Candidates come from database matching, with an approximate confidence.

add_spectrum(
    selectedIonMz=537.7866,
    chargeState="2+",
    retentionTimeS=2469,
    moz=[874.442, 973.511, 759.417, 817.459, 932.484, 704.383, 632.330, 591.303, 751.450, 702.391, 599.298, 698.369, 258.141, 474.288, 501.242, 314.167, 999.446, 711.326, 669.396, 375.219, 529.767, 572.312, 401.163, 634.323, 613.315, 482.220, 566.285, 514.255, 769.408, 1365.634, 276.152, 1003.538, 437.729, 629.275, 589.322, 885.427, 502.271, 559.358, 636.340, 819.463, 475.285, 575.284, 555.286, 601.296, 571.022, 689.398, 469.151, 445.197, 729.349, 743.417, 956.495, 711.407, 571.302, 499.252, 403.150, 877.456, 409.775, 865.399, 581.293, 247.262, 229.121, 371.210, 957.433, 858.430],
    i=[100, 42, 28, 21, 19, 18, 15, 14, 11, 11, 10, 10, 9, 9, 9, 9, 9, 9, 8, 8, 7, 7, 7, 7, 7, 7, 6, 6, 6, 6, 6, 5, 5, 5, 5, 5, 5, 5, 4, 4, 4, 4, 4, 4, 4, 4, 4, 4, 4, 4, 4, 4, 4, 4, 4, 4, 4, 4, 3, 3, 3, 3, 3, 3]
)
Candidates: {"AADIISDEIK": "good"}
PTMs: none; Molecular formula: C46H79N11O18; Backbone bonds with an ion: 6 of 9; Neutral mass: 1073.559 Da; Order taken from the database: D7-K10
Interpreted peaks: 591.303 [y5], 704.383 [y6], 817.459 [y7], 932.484 [y8], 1003.538 [y9], 502.271 [y9(2+)], 571.302 [b6]

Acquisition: Proteins were proteolysed with trypsin. Run on timsTOF Pro.